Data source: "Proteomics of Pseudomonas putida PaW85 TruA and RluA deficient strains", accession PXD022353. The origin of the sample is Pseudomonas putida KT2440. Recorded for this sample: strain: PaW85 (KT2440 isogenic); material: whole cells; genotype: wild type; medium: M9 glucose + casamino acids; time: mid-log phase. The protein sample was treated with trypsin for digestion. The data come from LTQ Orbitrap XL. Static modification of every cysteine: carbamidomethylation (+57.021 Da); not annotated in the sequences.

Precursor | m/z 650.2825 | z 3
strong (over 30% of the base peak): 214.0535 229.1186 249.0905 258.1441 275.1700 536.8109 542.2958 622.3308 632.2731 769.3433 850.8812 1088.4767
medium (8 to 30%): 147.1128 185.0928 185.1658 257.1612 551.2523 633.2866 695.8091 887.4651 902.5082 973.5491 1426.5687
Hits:
1. TM(ox)YFNDDNRESGIDQK (90%)
Chemical formula: C80H121N23O32S
Calculated mass: 1947.8269 Da
Error: -0.6 ppm
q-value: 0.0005
Source protein: Outer-membrane porin E (oprE, Q88R99)
Residues: 36-51
Species: Pseudomonas putida
Measured neutral mass: 1947.826 Da
Assignments: 147.1128 (y1), 275.1700 (y2), 695.8091 (y12++), 769.3433 (y13++), 850.8812 (y14++), 249.0905 (b2), 257.1612 (y2-H2O), 258.1441 (y2-NH3), 542.2958 (y5-H2O), 185.0928 (b2-CH4SO), 229.1186 (int. ID)